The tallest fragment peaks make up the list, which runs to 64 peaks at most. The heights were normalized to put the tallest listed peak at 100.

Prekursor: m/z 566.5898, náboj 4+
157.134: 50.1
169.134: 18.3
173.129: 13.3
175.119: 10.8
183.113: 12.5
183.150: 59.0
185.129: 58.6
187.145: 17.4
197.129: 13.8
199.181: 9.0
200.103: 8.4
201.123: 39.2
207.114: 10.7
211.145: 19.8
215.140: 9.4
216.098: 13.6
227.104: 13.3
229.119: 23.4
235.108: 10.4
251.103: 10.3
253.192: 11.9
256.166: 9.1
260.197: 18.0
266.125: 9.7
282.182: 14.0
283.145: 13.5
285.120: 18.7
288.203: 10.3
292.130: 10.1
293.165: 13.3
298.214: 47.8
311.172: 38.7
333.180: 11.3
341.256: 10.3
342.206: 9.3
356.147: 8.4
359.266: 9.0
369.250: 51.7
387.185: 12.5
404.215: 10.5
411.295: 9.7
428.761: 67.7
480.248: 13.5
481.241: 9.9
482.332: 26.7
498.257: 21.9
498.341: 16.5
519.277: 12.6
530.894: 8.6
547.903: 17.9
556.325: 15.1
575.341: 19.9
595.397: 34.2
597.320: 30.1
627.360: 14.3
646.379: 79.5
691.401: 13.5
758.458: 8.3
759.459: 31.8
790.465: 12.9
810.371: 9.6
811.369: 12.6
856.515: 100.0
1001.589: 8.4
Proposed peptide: ALIAIITNPVNSTVPIASEVLK (prob. 90%)
Calculated mass: 2262.3199 Da
Precursor error: +4.5 ppm
Explained intensity: 67%
Bond coverage: 10 of 21
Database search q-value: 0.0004
Order not fixed by the main ion series: A1-L2, I6-V14, S18-E19, L21-K22
Fragment annotation:
157.134: 50.1 a2
169.134: 18.3 int. PV-CO
173.129: 13.3 int. TV-CO
175.119: 10.8 unknown
183.113: 12.5 int. TV-H2O
183.150: 59.0 int. PI-CO
185.129: 58.6 b2
187.145: 17.4 int. IT-CO
197.129: 13.8 int. PV
199.181: 9.0 unknown
200.103: 8.4 unknown
201.123: 39.2 int. TV
207.114: 10.7 unknown
211.145: 19.8 int. PI
215.140: 9.4 int. IT
216.098: 13.6 int. TN
227.104: 13.3 unknown
229.119: 23.4 int. EV
235.108: 10.4 unknown
251.103: 10.3 unknown
253.192: 11.9 unknown
256.166: 9.1 unknown
260.197: 18.0 y2
266.125: 9.7 unknown
282.182: 14.0 int. PIA
283.145: 13.5 unknown
285.120: 18.7 unknown
288.203: 10.3 unknown
292.130: 10.1 unknown
293.165: 13.3 unknown
298.214: 47.8 b3
311.172: 38.7 int. NPV
333.180: 11.3 unknown
341.256: 10.3 y3-H2O
342.206: 9.3 int. EVL
356.147: 8.4 unknown
359.266: 9.0 y3
369.250: 51.7 b4
387.185: 12.5 unknown
404.215: 10.5 unknown
411.295: 9.7 int. LIAI
428.761: 67.7 y8++
480.248: 13.5 unknown
481.241: 9.9 unknown
482.332: 26.7 b5
498.257: 21.9 int. PIASE
498.341: 16.5 unknown
519.277: 12.6 unknown
530.894: 8.6 unknown
547.903: 17.9 unknown
556.325: 15.1 unknown
575.341: 19.9 y5
595.397: 34.2 unknown
597.320: 30.1 unknown
627.360: 14.3 unknown
646.379: 79.5 y6
691.401: 13.5 unknown
758.458: 8.3 unknown
759.459: 31.8 y7
790.465: 12.9 unknown
810.371: 9.6 unknown
811.369: 12.6 unknown
856.515: 100.0 y8
1001.589: 8.4 unknown

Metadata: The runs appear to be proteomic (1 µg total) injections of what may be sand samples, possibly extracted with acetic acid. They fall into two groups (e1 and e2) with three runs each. The enzyme used for digestion was trypsin. Ions fragmented via HCD.